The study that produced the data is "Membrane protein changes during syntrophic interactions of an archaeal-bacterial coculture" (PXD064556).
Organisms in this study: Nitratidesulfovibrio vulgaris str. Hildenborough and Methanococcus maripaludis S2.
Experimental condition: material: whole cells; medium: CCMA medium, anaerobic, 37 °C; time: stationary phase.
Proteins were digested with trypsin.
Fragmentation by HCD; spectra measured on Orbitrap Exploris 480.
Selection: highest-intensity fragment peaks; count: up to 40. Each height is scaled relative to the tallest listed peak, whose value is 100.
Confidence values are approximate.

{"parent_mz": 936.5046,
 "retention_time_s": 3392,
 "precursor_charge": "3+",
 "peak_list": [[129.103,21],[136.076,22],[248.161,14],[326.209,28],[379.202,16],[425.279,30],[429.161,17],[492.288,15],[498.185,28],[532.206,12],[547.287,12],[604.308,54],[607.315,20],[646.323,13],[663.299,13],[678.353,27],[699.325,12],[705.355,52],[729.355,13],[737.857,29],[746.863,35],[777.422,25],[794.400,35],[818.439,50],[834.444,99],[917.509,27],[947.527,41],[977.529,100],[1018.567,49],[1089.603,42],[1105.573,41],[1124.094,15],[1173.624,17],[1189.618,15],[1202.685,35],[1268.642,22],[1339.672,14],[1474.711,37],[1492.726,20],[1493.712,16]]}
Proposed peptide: (+42.01)-AVLVLGHMNPDTDSIIAAIGVADLMTK, probability 99%
PTMs: acetylation on the N-terminus
Elemental formula: C123H207N31O39S2
Theoretical neutral mass: 2806.4609 Da
Precursor error: +11.1 ppm
Matched intensity: 63%
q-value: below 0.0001
Protein's organism: Nitratidesulfovibrio vulgaris
Measured neutral mass: 2806.492 Da
Assigned peaks:
129.103 y1-H2O+
248.161 y2+
326.209 b3+
379.202 y3+
425.279 b4+
429.161 PDTD internal
492.288 y4+
607.315 y5+
678.353 y6+
737.857 b14-H2O++
746.863 b14++
777.422 y7+
794.400 b15-H2O++
834.444 y8+
947.527 y9+
977.529 b9+
1018.567 y10+
1089.603 y11+
1189.618 b11+
1202.685 y12+
1474.711 b14-H2O+
1492.726 b14+